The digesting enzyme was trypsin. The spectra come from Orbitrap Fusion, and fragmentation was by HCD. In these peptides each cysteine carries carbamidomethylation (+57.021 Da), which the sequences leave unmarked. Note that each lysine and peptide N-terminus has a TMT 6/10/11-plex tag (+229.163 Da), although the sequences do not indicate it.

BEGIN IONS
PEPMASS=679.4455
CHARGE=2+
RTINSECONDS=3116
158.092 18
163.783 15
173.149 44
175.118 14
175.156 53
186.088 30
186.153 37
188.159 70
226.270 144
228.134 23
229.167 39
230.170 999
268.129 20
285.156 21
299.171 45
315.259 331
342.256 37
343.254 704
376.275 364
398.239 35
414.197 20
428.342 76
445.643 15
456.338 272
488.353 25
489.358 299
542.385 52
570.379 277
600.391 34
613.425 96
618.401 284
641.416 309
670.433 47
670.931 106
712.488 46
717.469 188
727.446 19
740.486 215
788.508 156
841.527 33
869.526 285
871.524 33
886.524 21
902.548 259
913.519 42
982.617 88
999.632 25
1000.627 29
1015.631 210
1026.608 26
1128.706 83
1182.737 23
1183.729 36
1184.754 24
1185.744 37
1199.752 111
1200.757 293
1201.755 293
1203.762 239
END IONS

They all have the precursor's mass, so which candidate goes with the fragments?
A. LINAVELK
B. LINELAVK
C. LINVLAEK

Option A.

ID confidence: 99%
Identified fragments: 230.17 (tag ion); 343.25 (b1); 376.28 (y1); 315.26 (a1); 641.42 (b4); 489.36 (y2); 869.53 (b6); 618.40 (y3); 570.38 (b3); 456.34 (b2); 902.55 (y6); 740.49 (b5); 1015.63 (y7); 717.47 (y4); 788.51 (y5); 670.93 (prec-NH3(2+)); 613.43 (a4); 982.62 (b7); 428.34 (a2); 542.39 (a3); 670.43 (prec-H2O(2+)); 712.49 (a5); 299.17 (int(INA)); 398.24 (int(INAV)); 600.39 (y3-H2O); 841.53 (a6); 186.09 (int(NA)); 228.13 (int(IN)); 285.16 (int(NAV)); 414.20 (int(NAVE)); 158.09 (int(NA-CO))